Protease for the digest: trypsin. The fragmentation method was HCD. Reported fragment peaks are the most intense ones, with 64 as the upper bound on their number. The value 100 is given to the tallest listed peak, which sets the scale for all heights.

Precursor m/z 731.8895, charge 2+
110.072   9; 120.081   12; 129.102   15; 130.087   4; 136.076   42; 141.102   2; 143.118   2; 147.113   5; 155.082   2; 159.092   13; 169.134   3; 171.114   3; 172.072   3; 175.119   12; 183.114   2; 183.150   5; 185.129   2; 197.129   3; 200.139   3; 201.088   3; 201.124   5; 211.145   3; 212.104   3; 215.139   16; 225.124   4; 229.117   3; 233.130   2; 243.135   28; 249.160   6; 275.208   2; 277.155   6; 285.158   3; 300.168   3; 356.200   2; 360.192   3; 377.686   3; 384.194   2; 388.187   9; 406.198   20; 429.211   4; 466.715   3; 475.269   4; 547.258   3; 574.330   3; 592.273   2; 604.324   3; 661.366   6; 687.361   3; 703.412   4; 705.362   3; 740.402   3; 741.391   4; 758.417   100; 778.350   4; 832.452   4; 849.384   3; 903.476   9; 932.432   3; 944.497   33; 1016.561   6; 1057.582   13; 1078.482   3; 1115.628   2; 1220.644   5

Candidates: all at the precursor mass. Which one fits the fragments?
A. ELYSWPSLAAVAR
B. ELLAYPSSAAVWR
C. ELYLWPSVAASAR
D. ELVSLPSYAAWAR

C (ELYLWPSVAASAR). Matches among the b and y ions: 5 for A, 4 for B, 10 for C and 3 for D.

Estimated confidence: almost certain, 99%
Fragment matches: 136.076 -> immonium Y, 143.118 -> int. VA-CO, 159.092 -> immonium W, 171.114 -> int. VA, 175.119 -> y1, 215.139 -> a2, 225.124 -> b2-H2O, 243.135 -> b2, 249.160 -> int. LY-CO, 277.155 -> int. LY, 388.187 -> b3-H2O, 406.198 -> b3, 574.330 -> y6, 661.366 -> y7, 705.362 -> b5, 740.402 -> y8-H2O, 741.391 -> y8-NH3, 758.417 -> y8, 944.497 -> y9, 1057.582 -> y10, 1220.644 -> y11